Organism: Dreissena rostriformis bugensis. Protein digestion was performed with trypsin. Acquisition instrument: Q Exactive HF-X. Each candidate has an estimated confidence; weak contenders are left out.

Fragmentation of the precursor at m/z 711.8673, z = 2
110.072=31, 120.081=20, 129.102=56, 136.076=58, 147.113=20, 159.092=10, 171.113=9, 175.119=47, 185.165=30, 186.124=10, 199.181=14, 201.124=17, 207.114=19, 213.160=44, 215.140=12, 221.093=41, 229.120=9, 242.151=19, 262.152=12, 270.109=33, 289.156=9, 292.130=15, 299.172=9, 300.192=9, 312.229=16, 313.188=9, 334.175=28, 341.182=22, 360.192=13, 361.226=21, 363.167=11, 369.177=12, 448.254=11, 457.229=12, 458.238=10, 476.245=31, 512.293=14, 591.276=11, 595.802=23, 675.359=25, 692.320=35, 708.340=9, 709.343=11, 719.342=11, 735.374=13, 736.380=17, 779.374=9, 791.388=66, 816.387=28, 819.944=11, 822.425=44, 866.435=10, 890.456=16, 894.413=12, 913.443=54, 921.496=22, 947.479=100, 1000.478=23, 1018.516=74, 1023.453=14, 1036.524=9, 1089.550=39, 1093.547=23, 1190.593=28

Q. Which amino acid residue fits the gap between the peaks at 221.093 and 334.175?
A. Between the peaks lies a gap of 113.082, matching leucine or isoleucine (L/I), for which the residue mass is 113.084.

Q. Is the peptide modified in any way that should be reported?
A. Yes. Modification entry: deamidation on N10.

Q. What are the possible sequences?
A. YGLAAGVVTN[Deamidated]DVSR, 98%

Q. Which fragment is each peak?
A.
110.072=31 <none>, 120.081=20 <none>, 129.102=56 <none>, 136.076=58 <imm Y>, 147.113=20 <none>, 159.092=10 <none>, 171.113=9 <none>, 175.119=47 <y1>, 185.165=30 <none>, 186.124=10 <none>, 199.181=14 <none>, 201.124=17 <none>, 207.114=19 <none>, 213.160=44 <none>, 215.140=12 <none>, 221.093=41 <b2>, 229.120=9 <none>, 242.151=19 <int GLA>, 262.152=12 <y2>, 270.109=33 <none>, 289.156=9 <none>, 292.130=15 <none>, 299.172=9 <int AAGV>, 300.192=9 <int VVT>, 312.229=16 <none>, 313.188=9 <int GLAA>, 334.175=28 <b3>, 341.182=22 <none>, 360.192=13 <none>, 361.226=21 <none>, 363.167=11 <none>, 369.177=12 <none>, 448.254=11 <a5>, 457.229=12 <none>, 458.238=10 <b5-H2O>, 476.245=31 <b5>, 512.293=14 <none>, 591.276=11 <y5>, 595.802=23 <none>, 675.359=25 <none>, 692.320=35 <y6>, 708.340=9 <none>, 709.343=11 <none>, 719.342=11 <none>, 735.374=13 <none>, 736.380=17 <none>, 779.374=9 <none>, 791.388=66 <y7>, 816.387=28 <none>, 819.944=11 <none>, 822.425=44 <none>, 866.435=10 <none>, 890.456=16 <y8>, 894.413=12 <none>, 913.443=54 <none>, 921.496=22 <none>, 947.479=100 <b10>, 1000.478=23 <none>, 1018.516=74 <y10>, 1023.453=14 <none>, 1036.524=9 <none>, 1089.550=39 <y11>, 1093.547=23 <none>, 1190.593=28 <none>

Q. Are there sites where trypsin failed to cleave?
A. Zero.